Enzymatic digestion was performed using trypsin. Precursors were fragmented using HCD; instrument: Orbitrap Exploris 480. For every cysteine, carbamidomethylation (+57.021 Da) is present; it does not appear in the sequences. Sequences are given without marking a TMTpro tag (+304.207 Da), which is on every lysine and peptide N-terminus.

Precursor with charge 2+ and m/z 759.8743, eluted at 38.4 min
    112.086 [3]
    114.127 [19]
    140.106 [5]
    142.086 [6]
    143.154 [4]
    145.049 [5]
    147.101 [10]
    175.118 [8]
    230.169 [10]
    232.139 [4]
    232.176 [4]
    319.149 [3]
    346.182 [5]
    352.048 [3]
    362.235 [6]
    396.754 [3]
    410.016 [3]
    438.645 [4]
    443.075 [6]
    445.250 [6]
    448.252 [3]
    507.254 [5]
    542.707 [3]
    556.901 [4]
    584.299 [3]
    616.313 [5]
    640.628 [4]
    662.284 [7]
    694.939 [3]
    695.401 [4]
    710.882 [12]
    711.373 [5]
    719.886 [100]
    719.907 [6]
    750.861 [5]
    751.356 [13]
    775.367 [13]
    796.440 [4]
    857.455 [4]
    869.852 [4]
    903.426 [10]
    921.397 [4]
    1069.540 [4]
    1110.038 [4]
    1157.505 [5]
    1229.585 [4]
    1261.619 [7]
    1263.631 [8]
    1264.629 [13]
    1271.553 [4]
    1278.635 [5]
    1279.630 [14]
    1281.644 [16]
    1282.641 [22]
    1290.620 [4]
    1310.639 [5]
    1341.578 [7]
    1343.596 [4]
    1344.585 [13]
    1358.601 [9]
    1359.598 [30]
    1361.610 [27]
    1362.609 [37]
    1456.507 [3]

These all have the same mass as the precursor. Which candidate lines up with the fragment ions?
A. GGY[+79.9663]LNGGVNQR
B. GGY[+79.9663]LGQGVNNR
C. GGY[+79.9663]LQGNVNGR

Best fit: C
Number of matched b and y ions: 6 for A, 6 for B and 11 for C.

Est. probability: 99%
Peak labels: b4 (775.367) | precursor-NH3++ (751.356) | precursor-H3PO4++ (710.882) | b5 (903.426) | y1 (175.118) | b3 (662.284) | b1 (362.235) | y4 (445.250) | y10 (1157.505) | y6 (616.313) | precursor-H2O++ (750.861) | y3 (346.182) | y2 (232.139) | y8 (857.455) | R-NH3 immonium (112.086)